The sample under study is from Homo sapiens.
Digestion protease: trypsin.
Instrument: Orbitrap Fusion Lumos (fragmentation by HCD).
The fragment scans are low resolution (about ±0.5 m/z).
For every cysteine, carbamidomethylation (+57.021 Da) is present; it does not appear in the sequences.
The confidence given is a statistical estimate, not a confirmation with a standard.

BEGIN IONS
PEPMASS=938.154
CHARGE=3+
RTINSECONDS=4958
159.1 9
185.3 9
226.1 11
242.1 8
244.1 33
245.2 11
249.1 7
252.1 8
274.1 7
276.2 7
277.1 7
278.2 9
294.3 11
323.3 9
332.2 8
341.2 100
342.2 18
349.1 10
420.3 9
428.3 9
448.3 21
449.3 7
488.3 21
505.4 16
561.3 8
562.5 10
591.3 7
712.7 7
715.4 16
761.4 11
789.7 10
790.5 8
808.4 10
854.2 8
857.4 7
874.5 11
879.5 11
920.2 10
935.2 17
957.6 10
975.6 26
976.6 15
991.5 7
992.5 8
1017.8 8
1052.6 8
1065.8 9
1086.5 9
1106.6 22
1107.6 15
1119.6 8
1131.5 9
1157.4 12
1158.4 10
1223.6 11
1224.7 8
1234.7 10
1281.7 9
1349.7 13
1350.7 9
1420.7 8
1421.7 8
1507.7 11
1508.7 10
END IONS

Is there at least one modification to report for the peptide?
None.

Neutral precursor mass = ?
Neutral mass = 3 × (m/z − 1.00728) = 2811.440 Da.

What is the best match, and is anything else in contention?
PGPPVGPIKFESVSADQMTLSWFPPK (confidence 99%)

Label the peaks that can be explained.
y3 at 341.2, y2 at 244.1, y8 at 975.6, y9 at 1106.6, y4 at 488.3, b5 at 448.3, b6 at 505.4, b8 at 715.4, y9+i at 1107.6, y8+i at 976.6, y11 at 1349.7, y7 at 874.5, y13 at 1507.7, y6 at 761.4, y2-H2O at 226.1, y10 at 1234.7, y8-H2O at 957.6, b4 at 349.1, y13+i at 1508.7, y11+i at 1350.7, Imm-W at 159.1, y23²⁺ at 1281.7, y3-H2O at 323.3, a5 at 420.3, y12+i at 1421.7, b17²⁺ at 854.2, y12 at 1420.7, b11 at 1119.6, b20-H2O²⁺ at 1017.8, b3 at 252.1, y7-NH3 at 857.4, b5+i at 449.3